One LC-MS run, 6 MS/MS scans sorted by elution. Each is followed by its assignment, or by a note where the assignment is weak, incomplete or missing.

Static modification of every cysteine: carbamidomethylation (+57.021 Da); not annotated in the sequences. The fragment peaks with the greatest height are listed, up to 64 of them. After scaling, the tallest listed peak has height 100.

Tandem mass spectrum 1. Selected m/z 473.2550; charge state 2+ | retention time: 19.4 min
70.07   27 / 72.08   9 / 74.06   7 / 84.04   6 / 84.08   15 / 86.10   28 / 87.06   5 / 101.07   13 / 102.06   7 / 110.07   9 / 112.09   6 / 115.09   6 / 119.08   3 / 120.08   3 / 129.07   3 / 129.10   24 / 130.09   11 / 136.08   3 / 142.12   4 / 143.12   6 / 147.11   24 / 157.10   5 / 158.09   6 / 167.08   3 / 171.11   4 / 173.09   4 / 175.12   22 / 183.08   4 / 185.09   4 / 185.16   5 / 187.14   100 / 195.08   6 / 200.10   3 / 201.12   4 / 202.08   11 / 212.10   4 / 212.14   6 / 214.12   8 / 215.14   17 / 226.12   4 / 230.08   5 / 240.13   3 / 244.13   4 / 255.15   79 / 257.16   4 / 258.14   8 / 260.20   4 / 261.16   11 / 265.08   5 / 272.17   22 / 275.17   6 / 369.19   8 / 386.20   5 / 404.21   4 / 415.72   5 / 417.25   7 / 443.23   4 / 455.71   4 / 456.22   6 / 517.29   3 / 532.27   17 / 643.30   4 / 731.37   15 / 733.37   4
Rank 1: TIAQN[Deamidated]GVNK, probability 99%
Assignments: {"y1+": 147.11, "y2+": 261.16, "y4+": 417.25, "y5+": 532.27, "y7+": 731.37, "b2+": 215.14, "y1-H2O+": 129.10, "y1-NH3+": 130.09, "y2-NH3+": 244.13, "y6-NH3+": 643.30, "a1+": 74.06, "a2+": 187.14, "imm(V)": 72.08, "imm(Q-NH3)": 84.04, "imm(K-NH3)": 84.08, "imm(L/I)": 86.10, "imm(N)": 87.06, "imm(Q)": 101.07}

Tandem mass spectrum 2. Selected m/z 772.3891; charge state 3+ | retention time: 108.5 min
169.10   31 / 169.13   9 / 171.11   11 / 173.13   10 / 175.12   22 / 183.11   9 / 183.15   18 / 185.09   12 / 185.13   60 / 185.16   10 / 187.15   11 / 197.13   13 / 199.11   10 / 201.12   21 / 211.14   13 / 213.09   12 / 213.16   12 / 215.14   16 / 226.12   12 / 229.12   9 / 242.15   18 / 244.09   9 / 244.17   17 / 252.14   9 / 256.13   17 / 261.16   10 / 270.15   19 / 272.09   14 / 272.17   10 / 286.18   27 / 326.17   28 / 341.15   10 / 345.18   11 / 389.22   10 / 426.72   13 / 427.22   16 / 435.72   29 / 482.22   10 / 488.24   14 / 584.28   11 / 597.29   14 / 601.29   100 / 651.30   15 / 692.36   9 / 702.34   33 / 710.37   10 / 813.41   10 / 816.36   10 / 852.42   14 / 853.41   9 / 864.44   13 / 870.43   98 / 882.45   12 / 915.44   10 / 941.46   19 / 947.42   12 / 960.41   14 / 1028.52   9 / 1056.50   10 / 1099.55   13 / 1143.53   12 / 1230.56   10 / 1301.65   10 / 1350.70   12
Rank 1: ALTPIDTTSLASSDAPATPDQNK at M+1, probability 99%
Assignments: {"y2+": 261.16, "y3+": 389.22, "y5+": 601.29, "y6+": 702.34, "y8+": 870.43, "y8++": 435.72, "y9+": 941.46, "y10+": 1056.50, "y11+": 1143.53, "y12+": 1230.56, "y13++": 651.30, "y17++": 852.42, "b2+": 185.13, "b3+": 286.18, "y5-NH3+": 584.28, "y8-NH3+": 853.41, "y8-H2O++": 426.72, "b9-H2O+": 882.45, "int AP": 169.10, "int TP-CO": 171.11, "int SL-CO": 173.13, "int SL-H2O": 183.11, "int PI-CO": 183.15, "int PD-CO": 185.09, "int LT-CO": 187.15, "int LT-H2O": 197.13, "int TP": 199.11, "int SL": 201.12, "int PI": 211.14, "int PD": 213.09, "int LT": 215.14, "int ID": 229.12, "int DQ": 244.09, "int PAT-H2O": 252.14, "int PAT": 270.15, "int PID": 326.17, "int PDQ": 341.15, "int PATPD": 482.22, "y8-H2O++ isotope": 427.22}

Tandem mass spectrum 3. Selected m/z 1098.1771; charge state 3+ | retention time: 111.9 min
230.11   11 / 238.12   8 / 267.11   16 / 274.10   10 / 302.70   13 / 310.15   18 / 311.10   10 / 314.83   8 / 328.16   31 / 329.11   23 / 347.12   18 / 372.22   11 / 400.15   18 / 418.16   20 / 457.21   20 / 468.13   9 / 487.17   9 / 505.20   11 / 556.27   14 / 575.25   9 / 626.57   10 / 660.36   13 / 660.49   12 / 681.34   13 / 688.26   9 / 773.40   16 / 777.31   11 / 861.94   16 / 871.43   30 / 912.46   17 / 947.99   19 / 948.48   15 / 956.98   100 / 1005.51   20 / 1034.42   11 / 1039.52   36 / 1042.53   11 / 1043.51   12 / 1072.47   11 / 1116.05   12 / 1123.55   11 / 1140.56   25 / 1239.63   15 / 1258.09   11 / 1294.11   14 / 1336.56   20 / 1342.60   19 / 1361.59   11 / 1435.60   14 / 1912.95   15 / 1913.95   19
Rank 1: SGSDASSNAGDISTEPPHQDVVTPAPAFVEHTA at M+1, probability 90%
Assignments: {"y3+": 328.16, "y4+": 457.21, "y5+": 556.27, "y8+": 871.43, "y10+": 1039.52, "y11+": 1140.56, "y12+": 1239.63, "y18+": 1912.95, "y18++": 956.98, "y24++": 1258.09, "b4+": 347.12, "b5+": 418.16, "b6+": 505.20, "b9+": 777.31, "y3-H2O+": 310.15, "y18-H2O++": 947.99, "y18-NH3++": 948.48, "b4-H2O+": 329.11, "b5-H2O+": 400.15, "b6-H2O+": 487.17, "b8-H2O+": 688.26, "int EH": 267.11, "int SDA": 274.10, "int PAFVEH": 681.34, "y18+ isotope": 1913.95}

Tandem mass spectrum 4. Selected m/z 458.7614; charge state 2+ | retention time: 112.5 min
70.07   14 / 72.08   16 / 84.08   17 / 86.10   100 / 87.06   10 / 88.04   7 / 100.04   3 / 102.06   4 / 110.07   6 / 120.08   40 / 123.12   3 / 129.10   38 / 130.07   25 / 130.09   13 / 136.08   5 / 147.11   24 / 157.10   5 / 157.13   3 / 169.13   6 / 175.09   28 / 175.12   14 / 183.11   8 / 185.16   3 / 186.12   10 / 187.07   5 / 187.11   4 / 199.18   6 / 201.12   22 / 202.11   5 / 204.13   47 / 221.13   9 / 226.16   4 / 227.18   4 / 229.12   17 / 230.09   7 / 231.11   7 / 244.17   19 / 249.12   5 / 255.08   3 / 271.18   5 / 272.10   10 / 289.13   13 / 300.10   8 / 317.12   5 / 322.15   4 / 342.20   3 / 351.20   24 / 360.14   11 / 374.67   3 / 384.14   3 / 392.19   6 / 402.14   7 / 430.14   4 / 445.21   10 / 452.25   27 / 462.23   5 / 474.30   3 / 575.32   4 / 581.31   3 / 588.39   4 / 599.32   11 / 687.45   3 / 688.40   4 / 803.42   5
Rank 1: LDLIW[Dioxidation]PK, probability 90%
Assignments: {"y1+": 147.11, "y2+": 244.17, "y3+": 462.23, "y4+": 575.32, "y5+": 688.40, "y6+": 803.42, "b2+": 229.12, "b3+": 342.20, "y1-H2O+": 129.10, "y1-NH3+": 130.09, "y2-H2O+": 226.16, "y3-NH3+": 445.21, "a2+": 201.12, "imm(P)": 70.07, "imm(K-NH3)": 84.08, "imm(L/I)": 86.10, "imm(D)": 88.04}

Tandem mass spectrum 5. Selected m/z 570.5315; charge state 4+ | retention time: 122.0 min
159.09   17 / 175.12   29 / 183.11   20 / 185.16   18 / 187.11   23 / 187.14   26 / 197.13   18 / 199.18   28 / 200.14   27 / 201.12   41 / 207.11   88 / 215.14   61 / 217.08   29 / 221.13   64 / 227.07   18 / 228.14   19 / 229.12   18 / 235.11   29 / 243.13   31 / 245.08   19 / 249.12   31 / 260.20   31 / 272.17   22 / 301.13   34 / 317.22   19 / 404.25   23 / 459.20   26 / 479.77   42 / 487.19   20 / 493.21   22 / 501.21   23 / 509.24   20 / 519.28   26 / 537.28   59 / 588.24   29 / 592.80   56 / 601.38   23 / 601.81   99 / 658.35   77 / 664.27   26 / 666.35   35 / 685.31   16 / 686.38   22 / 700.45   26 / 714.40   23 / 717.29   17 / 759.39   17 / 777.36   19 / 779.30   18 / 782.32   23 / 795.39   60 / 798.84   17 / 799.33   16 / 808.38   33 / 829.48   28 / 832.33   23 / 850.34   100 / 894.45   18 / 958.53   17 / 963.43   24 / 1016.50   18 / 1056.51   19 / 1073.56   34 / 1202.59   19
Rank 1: ADYHTFDILEDEEVRQGLK at M+1, probability 99%
Assignments: {"y2+": 260.20, "y3+": 317.22, "y5+": 601.38, "y6+": 700.45, "y7+": 829.48, "y8+": 958.53, "y8++": 479.77, "y9+": 1073.56, "y9++": 537.28, "y10+": 1202.59, "y10++": 601.81, "y11++": 658.35, "b4+": 487.19, "b5+": 588.24, "b7+": 850.34, "b8+": 963.43, "y10-H2O++": 592.80, "b6-H2O+": 717.29, "b7-H2O+": 832.33, "a4+": 459.20, "int HTFD": 501.21}

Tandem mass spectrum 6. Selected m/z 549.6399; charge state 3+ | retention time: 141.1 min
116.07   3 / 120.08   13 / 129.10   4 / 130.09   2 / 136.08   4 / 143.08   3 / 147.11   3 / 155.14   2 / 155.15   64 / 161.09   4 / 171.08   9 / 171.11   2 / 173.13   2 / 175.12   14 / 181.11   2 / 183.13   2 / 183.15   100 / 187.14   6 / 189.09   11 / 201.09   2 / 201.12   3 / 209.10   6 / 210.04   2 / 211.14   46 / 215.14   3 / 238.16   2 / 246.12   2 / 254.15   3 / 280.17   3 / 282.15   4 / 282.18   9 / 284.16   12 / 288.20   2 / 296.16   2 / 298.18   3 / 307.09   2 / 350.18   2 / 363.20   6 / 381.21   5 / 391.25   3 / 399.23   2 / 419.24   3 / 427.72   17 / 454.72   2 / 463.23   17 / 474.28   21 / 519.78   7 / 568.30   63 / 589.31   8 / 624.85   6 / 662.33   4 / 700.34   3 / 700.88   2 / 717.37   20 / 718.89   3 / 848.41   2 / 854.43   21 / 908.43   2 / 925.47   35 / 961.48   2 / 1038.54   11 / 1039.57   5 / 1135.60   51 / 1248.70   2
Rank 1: none found

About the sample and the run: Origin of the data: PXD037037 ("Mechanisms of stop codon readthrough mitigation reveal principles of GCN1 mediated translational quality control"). Species listed for the study: Caenorhabditis elegans and Homo sapiens. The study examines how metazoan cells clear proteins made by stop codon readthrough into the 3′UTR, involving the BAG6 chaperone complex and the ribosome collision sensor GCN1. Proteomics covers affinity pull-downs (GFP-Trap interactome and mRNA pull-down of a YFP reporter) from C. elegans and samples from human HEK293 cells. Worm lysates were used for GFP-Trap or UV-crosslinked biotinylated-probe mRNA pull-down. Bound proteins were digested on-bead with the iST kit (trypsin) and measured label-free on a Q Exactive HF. Protease for the digest: trypsin. Instrument used: Q Exactive HF. Fragmentation used: HCD.